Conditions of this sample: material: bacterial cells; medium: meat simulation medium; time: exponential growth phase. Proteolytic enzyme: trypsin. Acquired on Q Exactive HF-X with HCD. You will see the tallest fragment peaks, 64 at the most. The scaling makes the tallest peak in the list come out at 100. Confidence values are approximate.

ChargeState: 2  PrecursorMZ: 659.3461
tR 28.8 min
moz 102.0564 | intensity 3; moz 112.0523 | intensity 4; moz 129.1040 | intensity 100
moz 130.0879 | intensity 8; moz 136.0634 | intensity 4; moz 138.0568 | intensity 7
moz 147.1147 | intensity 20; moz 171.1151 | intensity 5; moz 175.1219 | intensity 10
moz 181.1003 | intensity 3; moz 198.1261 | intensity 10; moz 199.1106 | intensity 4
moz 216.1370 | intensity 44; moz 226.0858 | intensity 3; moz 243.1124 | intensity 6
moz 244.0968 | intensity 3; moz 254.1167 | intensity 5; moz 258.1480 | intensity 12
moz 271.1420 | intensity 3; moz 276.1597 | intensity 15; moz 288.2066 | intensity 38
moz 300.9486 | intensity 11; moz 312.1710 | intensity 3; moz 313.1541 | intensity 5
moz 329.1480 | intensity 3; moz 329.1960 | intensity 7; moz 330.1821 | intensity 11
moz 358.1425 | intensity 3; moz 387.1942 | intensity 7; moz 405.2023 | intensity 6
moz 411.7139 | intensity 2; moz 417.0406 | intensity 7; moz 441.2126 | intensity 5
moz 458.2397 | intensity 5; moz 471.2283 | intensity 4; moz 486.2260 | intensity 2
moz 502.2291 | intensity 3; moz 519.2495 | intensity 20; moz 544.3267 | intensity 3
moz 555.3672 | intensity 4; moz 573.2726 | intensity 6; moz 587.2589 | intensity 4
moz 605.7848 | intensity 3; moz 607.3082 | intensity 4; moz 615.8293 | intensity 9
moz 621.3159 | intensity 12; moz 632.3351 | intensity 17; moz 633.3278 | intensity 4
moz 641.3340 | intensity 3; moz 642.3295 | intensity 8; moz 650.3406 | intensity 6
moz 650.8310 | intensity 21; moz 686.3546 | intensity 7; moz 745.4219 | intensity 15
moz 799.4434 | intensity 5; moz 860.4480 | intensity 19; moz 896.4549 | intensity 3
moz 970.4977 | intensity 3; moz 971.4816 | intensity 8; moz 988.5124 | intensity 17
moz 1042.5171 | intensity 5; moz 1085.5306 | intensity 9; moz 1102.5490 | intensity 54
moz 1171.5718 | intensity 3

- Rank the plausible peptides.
  SKNQDILNEEK, very strong, 99%

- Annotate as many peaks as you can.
  imm(E) at 102.06 | y1-H2O at 129.10 | y1-NH3 at 130.09 | y1 at 147.11 | b2-H2O at 198.13 | b2-NH3 at 199.11 | b2 at 216.14 | internal-NQ at 243.11 | internal-QD at 244.10 | y2-H2O at 258.15 | y2 at 276.16 | b3-H2O at 312.17 | b3-NH3 at 313.15 | b3 at 330.18 | internal-NQD at 358.14 | y3-H2O at 387.19 | y3 at 405.20 | b4-NH3 at 441.21 | b4 at 458.24 | internal-NQDI at 471.23 | internal-LNEE at 486.23 | y4-NH3 at 502.23 | y4 at 519.25 | b5 at 573.27 | y10-NH3^2 at 607.31 | y10^2 at 615.83 | y5 at 632.34 | precursor-H2O^2 at 650.34 | precursor-NH3^2 at 650.83 | b6 at 686.35 | y6 at 745.42 | b7 at 799.44 | y7 at 860.45 | b8-NH3 at 896.45 | y8-H2O at 970.50 | y8-NH3 at 971.48 | y8 at 988.51 | b9 at 1042.52 | y9-NH3 at 1085.53 | y9 at 1102.55 | b10 at 1171.57